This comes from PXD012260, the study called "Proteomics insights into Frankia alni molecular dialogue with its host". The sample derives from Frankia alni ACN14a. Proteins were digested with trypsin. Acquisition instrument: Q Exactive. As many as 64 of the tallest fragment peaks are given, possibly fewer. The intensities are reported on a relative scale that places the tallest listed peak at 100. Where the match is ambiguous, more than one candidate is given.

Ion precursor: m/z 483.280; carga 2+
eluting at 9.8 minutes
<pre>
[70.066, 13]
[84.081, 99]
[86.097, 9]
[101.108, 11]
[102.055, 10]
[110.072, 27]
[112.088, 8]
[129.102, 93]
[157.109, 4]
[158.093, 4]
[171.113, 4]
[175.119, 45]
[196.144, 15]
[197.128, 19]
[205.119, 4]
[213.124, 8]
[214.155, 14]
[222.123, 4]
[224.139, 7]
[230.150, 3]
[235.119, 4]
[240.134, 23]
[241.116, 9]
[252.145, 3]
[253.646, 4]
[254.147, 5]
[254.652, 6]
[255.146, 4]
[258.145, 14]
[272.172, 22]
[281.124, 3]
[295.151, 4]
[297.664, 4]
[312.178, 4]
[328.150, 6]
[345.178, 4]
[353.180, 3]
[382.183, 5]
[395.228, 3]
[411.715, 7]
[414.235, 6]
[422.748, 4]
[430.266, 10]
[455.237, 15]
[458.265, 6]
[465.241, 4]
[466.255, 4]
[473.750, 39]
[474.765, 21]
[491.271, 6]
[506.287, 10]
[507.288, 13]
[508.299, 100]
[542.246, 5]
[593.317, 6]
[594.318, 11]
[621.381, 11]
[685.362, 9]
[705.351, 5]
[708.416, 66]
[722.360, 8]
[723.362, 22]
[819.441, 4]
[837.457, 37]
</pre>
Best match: KESIPVHR
Confidence: 0.99
PTMs: none
Elemental formula: C42H72N14O12
Explained intensity: 61%
Bonds covered: 6 of 7
Neutral mass: 964.545 Da
Order not fixed by the main ion series: P5-V6
Fragment assignments: y(1) at 175.119, y(2) at 312.178, y(4) at 508.299, y(4)^2 at 254.652, y(5) at 621.381, y(6) at 708.416, y(7) at 837.457, b(2) at 258.145, b(3) at 345.178, b(4) at 458.265, y(1)-H2O at 157.109, y(1)-NH3 at 158.093, y(2)-NH3 at 295.151, y(4)-NH3 at 491.271, y(7)-H2O at 819.441, b(2)-H2O at 240.134, b(2)-NH3 at 241.116, b(3)-NH3 at 328.150, a(1) at 101.108, a(2) at 230.150, a(4) at 430.266, p-NH3^2 at 474.765, internal-PV at 197.128, imm. P at 70.066, imm. K-NH3 at 84.081, imm. L/I at 86.097, imm. E at 102.055, imm. H at 110.072, imm. R-NH3 at 112.088